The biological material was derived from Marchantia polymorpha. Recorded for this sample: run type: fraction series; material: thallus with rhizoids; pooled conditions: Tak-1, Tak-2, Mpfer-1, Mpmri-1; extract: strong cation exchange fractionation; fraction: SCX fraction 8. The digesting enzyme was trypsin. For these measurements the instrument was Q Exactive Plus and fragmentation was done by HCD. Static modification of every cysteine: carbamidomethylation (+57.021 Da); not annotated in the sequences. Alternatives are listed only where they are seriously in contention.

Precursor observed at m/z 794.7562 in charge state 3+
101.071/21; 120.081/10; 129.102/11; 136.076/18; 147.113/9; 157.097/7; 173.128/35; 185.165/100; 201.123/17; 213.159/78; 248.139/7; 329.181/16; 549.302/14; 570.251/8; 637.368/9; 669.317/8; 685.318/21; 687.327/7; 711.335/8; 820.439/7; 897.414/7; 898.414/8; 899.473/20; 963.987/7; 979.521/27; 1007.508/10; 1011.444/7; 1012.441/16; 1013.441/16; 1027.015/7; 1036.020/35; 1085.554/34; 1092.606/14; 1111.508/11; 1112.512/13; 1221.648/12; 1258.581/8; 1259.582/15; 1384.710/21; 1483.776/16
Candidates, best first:
1. LVVGSEGTGVVYELGEGVTNFKK | 99%
Monoisotopic mass: 2381.2478 Da
Error: -0.4 ppm
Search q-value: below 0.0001
Observed mass: 2381.247 Da
What each peak is: a2 185.17, b2 213.16, VT-CO internal 173.13, y20++ 1036.02, y21++ 1085.55, y9 979.52, y12 1384.71, imm(Y) 136.08, VT internal 201.12, y13 1483.78, y10 1092.61, y11 1221.65, y1-H2O 129.10, y19++ 1007.51, imm(F) 120.08, y1 147.11, y5 637.37, y15++ 820.44, y18++ 963.99, y20-H2O++ 1027.02, VG internal 157.10